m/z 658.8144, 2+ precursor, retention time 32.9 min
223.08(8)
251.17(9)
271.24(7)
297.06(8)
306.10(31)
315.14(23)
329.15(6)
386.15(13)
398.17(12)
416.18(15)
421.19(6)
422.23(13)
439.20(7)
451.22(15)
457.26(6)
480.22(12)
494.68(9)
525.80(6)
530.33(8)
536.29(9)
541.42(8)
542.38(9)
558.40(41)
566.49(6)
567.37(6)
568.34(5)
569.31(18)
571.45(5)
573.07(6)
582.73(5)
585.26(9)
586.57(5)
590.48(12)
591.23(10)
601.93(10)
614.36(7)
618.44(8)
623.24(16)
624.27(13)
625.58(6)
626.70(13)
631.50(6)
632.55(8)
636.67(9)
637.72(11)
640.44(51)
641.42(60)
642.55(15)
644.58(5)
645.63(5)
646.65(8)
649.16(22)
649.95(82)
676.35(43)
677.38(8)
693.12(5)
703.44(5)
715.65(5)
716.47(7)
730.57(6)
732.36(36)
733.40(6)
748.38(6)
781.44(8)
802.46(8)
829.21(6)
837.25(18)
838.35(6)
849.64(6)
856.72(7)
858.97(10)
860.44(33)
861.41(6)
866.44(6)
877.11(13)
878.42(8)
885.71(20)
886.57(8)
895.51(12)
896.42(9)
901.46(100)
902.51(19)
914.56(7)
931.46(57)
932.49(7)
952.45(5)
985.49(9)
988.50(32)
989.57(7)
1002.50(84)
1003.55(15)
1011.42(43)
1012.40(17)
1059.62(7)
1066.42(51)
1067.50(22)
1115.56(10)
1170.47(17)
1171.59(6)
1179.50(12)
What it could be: {"NSIAAQYM(ox)FQK": "90%"}
Molecular formula: C58H89N15O18S
Calculated mass: 1315.6231 Da
Share of listed intensity explained: 35%
Bonds covered: 9 of 10
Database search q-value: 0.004
Precursor neutral mass: 1315.614 Da
Residues whose order the peaks leave open: F9-Q10
Explained peaks:
* 422.23 = y3 +FQK
* 569.31 = y4 +M(ox)
* 732.36 = y5 +Y
* 860.44 = y6 +Q
* 931.46 = y7 +A
* 1002.50 = y8 +A
* 1115.56 = y9 +I
* 558.40 = y9 2+
* 601.93 = y10 2+ +S
* 315.14 = b3 +NSI
* 386.15 = b4 +A
* 457.26 = b5 +A
* 585.26 = b6 +Q
* 748.38 = b7 +Y
* 895.51 = b8 +M(ox)
* 1170.47 = b10 +FQ
* 985.49 = y8-NH3
* 439.20 = b5-H2O
* 567.37 = b6-H2O
* 878.42 = b8-NH3
* 649.95 = p-H2O 2+
* 733.40 = y5 13C
* 861.41 = y6 13C
* 932.49 = y7 13C
* 1003.55 = y8 13C
* 1171.59 = b10 13C

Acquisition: Sample details: run type: fraction series; organism: Methanosaeta and Candidatus Velamenicoccus archaeovorus (enrichment culture); material: cells; medium: methanogenic medium with limonene as carbon source; fraction: gel slice 10. The digesting enzyme was trypsin. Tandem mass spectra were obtained on LTQ Orbitrap Velos by means of CID fragmentation. Fragment m/z values are accurate only to about 0.5.